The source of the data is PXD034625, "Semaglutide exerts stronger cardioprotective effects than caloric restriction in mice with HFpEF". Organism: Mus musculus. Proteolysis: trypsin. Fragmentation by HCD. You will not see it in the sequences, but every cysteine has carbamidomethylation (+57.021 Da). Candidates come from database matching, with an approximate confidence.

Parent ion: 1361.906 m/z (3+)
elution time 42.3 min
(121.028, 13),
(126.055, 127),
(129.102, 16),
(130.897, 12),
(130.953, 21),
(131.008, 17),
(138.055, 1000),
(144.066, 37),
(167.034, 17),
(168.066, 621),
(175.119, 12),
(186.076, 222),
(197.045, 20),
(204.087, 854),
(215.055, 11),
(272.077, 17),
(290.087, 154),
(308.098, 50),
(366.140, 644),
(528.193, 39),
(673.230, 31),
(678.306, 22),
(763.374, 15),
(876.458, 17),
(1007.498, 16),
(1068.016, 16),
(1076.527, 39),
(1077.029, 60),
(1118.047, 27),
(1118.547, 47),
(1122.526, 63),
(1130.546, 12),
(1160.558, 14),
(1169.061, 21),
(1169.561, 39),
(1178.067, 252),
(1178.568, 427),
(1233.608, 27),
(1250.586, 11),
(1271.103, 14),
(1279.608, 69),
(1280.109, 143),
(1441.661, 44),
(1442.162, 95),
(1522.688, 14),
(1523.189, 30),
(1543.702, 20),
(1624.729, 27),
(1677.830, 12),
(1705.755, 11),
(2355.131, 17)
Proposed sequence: YKGTAGNALMDGASQLVGEN[+1929.6719]R as its M+2 isotope, strong, 90%
Elemental formula: C162H265N33O86S | Calculated mass: 4080.7098 Da | Explained intensity: 89% | Species: Mus musculus | Observed mass: 4082.696 Da (M+2 peak)
Peak identities: HexNAc fragment oxonium 138.06; HexNAc oxonium 204.09; HexHexNAc oxonium 366.14; HexNAc-2H2O oxonium 168.07; Y1++ M+1 1178.57; Y1++ 1178.07; HexNAc-H2O oxonium 186.08; NeuGc-H2O oxonium 290.09; Y2++ M+1 1280.11; Y4++ M+1 1442.16; Y2++ 1279.61; b11+ 1122.53; Y0++ M+1 1077.03; NeuGc oxonium 308.10; Y4++ 1441.66; Y0++ 1076.53; Hex2HexNAc oxonium 528.19; HexNAc fragment oxonium 144.07; Y5++ M+1 1523.19; b9+ 876.46; Y1+ 2355.13; b10+ 1007.50; b8+ 763.37; Y5++ 1522.69; b17+ 1677.83; y1+ 175.12; b13+ 1250.59